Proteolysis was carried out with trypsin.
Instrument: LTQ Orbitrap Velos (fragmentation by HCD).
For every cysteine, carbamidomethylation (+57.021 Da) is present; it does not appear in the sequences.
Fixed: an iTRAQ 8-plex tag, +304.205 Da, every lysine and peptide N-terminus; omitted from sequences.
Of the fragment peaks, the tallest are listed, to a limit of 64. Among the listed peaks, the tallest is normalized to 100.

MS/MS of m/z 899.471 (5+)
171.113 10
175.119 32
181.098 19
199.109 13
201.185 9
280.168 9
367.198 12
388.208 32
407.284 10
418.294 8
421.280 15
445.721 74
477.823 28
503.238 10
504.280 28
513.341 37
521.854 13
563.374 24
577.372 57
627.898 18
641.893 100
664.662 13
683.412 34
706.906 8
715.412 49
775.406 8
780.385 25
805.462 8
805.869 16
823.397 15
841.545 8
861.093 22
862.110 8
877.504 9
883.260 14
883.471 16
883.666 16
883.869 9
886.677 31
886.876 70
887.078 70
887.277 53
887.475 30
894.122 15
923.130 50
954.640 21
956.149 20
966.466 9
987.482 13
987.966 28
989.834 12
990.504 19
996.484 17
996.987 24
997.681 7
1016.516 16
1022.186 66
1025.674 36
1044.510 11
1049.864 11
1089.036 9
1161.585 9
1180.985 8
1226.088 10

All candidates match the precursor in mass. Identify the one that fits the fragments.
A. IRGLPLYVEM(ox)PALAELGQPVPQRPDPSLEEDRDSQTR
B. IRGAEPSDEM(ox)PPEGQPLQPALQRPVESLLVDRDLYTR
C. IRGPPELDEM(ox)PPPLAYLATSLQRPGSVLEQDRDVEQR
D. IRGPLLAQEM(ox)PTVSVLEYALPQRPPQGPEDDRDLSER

D - IRGPLLAQEM(ox)PTVSVLEYALPQRPPQGPEDDRDLSER.

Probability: 0.99
Annotation:
171.11  int PT-CO
175.12  y1
181.10  int PT-H2O
199.11  int PT
388.21  y6++
418.29  b1
421.28  b5++
445.72  y7++
477.82  b6++
503.24  y8++
504.28  y4
513.34  b7++
577.37  b8++
641.89  b9++
664.66  y17+++
706.91  b10-NH3++
715.41  b10++
775.41  y6
780.39  y20+++
805.46  b12-H2O++
805.87  y14++
823.40  y21+++
841.55  b5
861.09  y22+++
886.68  precursor-CH4SO^5
886.88  precursor-CH4SO^5 13C
887.08  precursor-CH4SO^5 13C2
887.28  precursor-CH4SO^5 13C3
894.12  y23+++
923.13  y24+++
954.64  b6
956.15  y25+++
987.97  y17-NH3++
989.83  y26+++
996.48  y17++
996.99  y17++ 13C
997.68  a7
1022.19  y27+++
1025.67  b7
1044.51  y18-NH3++
1226.09  y21-NH3++